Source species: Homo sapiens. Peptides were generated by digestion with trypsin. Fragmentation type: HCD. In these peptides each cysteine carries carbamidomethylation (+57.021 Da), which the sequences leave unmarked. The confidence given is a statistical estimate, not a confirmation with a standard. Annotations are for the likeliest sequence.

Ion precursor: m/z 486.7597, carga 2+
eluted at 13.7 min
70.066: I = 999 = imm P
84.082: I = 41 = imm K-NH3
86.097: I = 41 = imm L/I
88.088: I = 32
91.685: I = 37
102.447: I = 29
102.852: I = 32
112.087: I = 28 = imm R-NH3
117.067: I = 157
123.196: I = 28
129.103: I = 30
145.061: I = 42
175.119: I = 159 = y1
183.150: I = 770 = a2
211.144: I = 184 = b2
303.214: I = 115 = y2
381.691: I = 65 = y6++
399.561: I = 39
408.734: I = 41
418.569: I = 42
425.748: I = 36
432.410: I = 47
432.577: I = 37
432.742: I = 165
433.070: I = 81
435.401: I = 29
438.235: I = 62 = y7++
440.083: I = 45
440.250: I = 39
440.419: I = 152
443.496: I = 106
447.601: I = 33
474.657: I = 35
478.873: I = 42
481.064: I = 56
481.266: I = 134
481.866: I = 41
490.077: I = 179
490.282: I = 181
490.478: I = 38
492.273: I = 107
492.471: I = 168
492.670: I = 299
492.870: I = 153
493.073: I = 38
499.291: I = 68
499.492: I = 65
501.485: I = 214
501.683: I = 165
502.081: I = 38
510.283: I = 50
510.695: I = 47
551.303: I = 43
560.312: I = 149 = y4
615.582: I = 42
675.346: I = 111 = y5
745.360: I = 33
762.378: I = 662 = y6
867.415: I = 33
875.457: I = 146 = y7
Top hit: PLSDQEKR
Reliability: very high, 99%
Mods: none
Elemental formula: C40H69N13O15
Calculated mass: 971.5036 Da
Precursor error: +1.3 ppm
Intensity explained: 50%
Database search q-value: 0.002
Neutral mass: 971.505 Da
Order taken from the database: Q5-E6